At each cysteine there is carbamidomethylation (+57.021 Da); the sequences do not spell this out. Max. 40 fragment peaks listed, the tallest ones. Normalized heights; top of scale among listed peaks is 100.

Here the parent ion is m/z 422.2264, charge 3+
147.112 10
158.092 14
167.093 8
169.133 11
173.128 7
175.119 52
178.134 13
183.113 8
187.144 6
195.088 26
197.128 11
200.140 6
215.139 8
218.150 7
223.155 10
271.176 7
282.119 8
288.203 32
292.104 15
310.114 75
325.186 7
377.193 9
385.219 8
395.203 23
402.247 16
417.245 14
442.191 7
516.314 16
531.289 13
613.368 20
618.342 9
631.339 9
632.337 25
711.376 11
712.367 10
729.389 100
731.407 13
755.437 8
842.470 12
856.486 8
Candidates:
#1 LDGHIPTENLR (prob. 0.99)
Chemical formula: C54H89N17O18; Calculated mass: 1263.6571 Da; Share of listed intensity explained: 62%; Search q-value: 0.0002; Protein: Translation initiation factor RLI1 (MMYC01_206112, A0A175VZZ2); Protein positions: 310-320; Organism: Madurella mycetomatis; Neutral mass: 1263.657 Da; Order not fixed by the main ion series: L1-H4
Explained peaks: y1-NH3 158.092, internal-GH-CO 167.093, y1 175.119, internal-GH 195.088, y2-NH3 271.176, y2 288.203, internal-DGH 310.114, y3-NH3 385.219, y3 402.247, internal-PTEN 442.191, y4 531.289, y5 632.337, y6-H2O 711.376, y6-NH3 712.367, y6 729.389, y7 842.470

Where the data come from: In terms of species, the sample is from Madurella mycetomatis. Sample details: strain: MM55; material: mycelia; treatment: iron limitation; time: 7 days; medium: iron-deplete yeast nitrogen base with glucose and glutamine, pH 6.5; extract: SDS lysate, FASP tryptic digest. Digested with trypsin. Acquired on Q Exactive with HCD.